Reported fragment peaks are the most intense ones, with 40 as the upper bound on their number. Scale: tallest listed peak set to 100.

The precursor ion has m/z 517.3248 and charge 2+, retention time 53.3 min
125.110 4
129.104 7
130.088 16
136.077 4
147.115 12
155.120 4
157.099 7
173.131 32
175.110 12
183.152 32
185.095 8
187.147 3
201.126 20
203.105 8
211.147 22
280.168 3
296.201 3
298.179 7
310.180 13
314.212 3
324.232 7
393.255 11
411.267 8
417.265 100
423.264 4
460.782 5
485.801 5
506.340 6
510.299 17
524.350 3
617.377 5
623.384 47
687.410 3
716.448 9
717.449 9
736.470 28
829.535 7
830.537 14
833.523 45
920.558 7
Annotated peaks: 147.115 y1, 310.180 y2, 423.264 y3, 510.299 y4, 623.384 y5, 736.470 y6, 833.523 y7, 417.265 y7(2+), 920.558 y8, 460.782 y8(2+), 201.126 b2, 298.179 b3, 411.267 b4, 524.350 b5, 129.104 y1-H2O, 130.088 y1-NH3, 280.168 b3-H2O, 393.255 b4-H2O, 506.340 b5-H2O, 173.131 a2, 157.099 int SP-CO, 183.152 int PL-CO, 185.095 int SP, 211.147 int PL, 296.201 int LLS-H2O, 314.212 int LLS, 324.232 int PLL, 136.077 Imm-Y
Sequences that fit:
1. LSPLLSIYK	0.99
Modified residues: none
Molecular formula: C50H84N10O13
Calculated mass: 1032.6219 Da
Intensity explained: 85%
Cleavages seen: 8 of 8
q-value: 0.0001
Species: Leuconostoc gelidum
Neutral mass: 1032.635 Da
Order not fixed by the main ion series: none

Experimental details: Sample details: material: bacterial cells; medium: meat simulation medium; time: exponential growth phase. The protease here was trypsin. Instrument: Q Exactive HF-X; fragmentation: HCD.